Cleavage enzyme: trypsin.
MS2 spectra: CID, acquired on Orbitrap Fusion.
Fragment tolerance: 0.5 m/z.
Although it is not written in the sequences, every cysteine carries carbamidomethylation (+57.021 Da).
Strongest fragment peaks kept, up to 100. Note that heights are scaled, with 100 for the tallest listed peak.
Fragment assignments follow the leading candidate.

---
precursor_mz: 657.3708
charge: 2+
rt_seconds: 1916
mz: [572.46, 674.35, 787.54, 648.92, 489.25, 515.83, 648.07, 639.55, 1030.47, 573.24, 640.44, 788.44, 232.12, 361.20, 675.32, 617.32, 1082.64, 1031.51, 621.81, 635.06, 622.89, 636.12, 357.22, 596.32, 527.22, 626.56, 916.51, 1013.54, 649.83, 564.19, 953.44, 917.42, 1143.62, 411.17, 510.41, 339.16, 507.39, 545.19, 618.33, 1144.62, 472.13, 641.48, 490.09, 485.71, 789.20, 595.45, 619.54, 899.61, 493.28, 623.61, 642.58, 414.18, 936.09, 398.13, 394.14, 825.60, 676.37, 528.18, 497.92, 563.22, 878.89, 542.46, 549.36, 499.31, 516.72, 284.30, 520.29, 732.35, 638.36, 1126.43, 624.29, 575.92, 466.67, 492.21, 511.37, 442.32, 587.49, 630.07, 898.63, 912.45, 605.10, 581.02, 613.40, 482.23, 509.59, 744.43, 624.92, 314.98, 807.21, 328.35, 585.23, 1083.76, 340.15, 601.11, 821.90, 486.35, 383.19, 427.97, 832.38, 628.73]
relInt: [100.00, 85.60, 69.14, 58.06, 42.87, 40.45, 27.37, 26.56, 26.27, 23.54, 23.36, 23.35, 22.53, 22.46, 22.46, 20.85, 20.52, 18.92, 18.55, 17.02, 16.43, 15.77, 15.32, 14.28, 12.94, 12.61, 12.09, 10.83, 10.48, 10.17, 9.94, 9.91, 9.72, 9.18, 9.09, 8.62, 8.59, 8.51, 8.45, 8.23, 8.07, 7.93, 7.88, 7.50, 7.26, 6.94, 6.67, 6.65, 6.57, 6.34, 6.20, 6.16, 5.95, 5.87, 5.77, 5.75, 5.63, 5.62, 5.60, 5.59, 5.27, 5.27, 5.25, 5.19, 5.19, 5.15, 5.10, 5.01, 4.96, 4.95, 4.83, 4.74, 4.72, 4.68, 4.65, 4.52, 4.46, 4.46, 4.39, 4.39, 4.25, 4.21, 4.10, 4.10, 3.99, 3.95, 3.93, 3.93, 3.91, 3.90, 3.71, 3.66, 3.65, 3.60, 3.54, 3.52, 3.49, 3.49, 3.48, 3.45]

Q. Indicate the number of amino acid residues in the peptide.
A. The peptide has 12 residues.

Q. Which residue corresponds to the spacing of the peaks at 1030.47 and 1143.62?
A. Gap of 113.15 observed, consistent with residue mass 113.08 for leucine or isoleucine (L/I).

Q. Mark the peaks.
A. y2 at 232.12, b3 at 284.30, y3 at 361.20, y4-NH3 at 472.13, y4 at 489.25, y4+i at 490.09, a5 at 499.31, y9^2 at 515.83, b5 at 527.22, b5+i at 528.18, y10^2 at 572.46, y5 at 617.32, y5+i at 618.33, y11^2 at 621.81, y6 at 674.35, y6+i at 675.32, y7 at 787.54, y7+i at 788.44, b8 at 825.60, y8 at 916.51, b9 at 953.44, y9-NH3 at 1013.54, y9 at 1030.47, y9+i at 1031.51, b10 at 1082.64, b10+i at 1083.76, y10 at 1143.62, y10+i at 1144.62

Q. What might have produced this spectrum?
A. AVLNELGKQEGR [almost certain, 99%]